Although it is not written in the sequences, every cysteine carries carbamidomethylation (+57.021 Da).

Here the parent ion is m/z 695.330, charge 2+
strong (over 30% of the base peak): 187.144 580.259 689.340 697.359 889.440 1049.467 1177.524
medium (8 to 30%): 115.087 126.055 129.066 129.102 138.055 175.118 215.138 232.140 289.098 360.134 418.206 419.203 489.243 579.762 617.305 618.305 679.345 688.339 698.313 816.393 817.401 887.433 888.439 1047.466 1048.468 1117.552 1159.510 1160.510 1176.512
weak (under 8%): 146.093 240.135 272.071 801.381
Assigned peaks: 175.12 (y1), 187.14 (a2), 215.14 (b2), 232.14 (y2), 360.13 (int QCA), 418.21 (y4), 489.24 (y5), 617.31 (y6), 688.34 (y7), 816.39 (y8), 887.43 (y9), 1047.47 (y10)
Candidate peptides:
1. TIQCAQAQAGEGR (confidence 0.99)
PTMs: only the fixed ones; From protein: Pyridoxal kinase (PDXK, G1U2B5); Residues: 270-282; Protein's organism: Oryctolagus cuniculus; Precursor neutral mass: 1388.645 Da

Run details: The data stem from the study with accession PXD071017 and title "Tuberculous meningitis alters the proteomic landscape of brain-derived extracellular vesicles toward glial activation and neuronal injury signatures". Biological source: Oryctolagus cuniculus. The proteins underwent trypsin digestion. Data were collected on Orbitrap Exploris 240.